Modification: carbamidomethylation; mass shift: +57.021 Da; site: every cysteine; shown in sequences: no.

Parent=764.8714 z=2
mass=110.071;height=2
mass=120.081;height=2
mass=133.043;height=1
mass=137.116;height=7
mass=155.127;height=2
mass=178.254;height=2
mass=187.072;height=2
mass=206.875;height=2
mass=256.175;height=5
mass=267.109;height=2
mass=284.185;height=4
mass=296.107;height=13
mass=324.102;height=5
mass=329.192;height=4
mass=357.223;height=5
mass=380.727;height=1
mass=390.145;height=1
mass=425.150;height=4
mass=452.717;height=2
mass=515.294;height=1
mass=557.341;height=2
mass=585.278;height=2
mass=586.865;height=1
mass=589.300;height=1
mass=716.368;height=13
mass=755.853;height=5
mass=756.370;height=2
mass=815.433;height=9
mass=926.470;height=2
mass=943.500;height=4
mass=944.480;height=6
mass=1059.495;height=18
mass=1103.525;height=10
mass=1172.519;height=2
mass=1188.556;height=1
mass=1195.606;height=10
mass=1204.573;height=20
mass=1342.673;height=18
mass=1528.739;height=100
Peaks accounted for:
155.127 y1
256.175 y2
357.223 y3
557.341 y5
815.433 y7
1059.495 y9
1195.606 y10
1342.673 y11
187.072 b2
585.278 b5
1172.519 b10
137.116 y1-H2O
589.300 y10-H2O²⁺
1528.739 parent
120.081 imm(F)
Likeliest peptide: GEFK[+8.0142]DEEETVTTK[+8.0142] 0.99
PTMs: a heavy SILAC label on K4 and a heavy SILAC label on K13
Molecular formula: C52[13C]12H101N11[15N]4O27
Theoretical neutral mass: 1527.7275 Da
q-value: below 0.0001
Protein: Clathrin interactor 1 (CLINT1, Q14677)
Observed mass: 1527.728 Da
Order not fixed by the main ion series: G1-E2, T9-V10

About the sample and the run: Organism of origin: Homo sapiens. The sample: strain: Jurkat T cells with heavy-labelled Raji B cells; material: PD-1-OST affinity-purified complexes from cell lysate; extract: Strep-Tactin affinity purification. The protease used was trypsin. Note that the instrument was Orbitrap Fusion Lumos. Fragment peaks have been charge-reduced to 1+ wherever their charge could be determined.